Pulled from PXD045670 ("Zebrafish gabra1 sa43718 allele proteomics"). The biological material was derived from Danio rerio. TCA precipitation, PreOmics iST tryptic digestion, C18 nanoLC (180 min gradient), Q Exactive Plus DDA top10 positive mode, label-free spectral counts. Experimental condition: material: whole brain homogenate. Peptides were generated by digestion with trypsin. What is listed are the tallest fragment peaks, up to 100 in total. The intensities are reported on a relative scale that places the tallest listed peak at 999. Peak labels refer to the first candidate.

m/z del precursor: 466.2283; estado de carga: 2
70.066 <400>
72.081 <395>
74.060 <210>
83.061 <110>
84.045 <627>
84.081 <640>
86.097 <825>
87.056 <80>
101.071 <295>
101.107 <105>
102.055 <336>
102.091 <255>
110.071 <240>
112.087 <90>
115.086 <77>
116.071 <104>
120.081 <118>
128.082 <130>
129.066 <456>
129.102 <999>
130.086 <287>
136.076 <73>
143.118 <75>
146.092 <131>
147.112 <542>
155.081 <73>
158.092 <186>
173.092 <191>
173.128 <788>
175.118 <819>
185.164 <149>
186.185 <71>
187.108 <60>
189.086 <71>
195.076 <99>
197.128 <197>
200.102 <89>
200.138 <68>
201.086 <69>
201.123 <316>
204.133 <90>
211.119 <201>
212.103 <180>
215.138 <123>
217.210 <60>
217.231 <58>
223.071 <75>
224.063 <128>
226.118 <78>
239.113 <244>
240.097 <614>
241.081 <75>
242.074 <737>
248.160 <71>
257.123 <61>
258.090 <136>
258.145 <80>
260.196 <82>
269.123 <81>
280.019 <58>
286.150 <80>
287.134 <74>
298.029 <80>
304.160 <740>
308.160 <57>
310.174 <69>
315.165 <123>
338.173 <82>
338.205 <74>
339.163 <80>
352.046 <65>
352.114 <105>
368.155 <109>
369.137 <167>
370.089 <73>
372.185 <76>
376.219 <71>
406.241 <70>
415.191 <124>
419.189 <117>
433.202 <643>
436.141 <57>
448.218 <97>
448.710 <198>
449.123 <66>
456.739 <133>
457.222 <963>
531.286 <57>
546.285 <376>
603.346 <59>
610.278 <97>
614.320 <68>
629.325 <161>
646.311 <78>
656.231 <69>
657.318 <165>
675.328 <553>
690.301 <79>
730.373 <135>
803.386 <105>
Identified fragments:
y1	175.118
y2	304.160
y3	433.202
y4	546.285
y5	675.328
y6	803.386
b2	257.123
y1-NH3	158.092
y2-H2O	286.150
y2-NH3	287.134
y3-H2O	415.191
y5-H2O	657.318
b2-H2O	239.113
b2-NH3	240.097
b3-H2O	368.155
b3-NH3	369.137
b5-H2O	610.278
a1	101.071
precursor-H2O^2+	457.222
imm(E-H2O)	84.045
imm(L/I)	86.097
imm(E)	102.055
imm(R-NH3)	112.087
Peptide candidates:
1. QQEIEER	0.99
Mods: none | Matched intensity: 40% | Backbone bonds with an ion: 6 of 6 | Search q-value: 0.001 | Precursor neutral mass: 930.442 Da | Order not shown by the fragments: none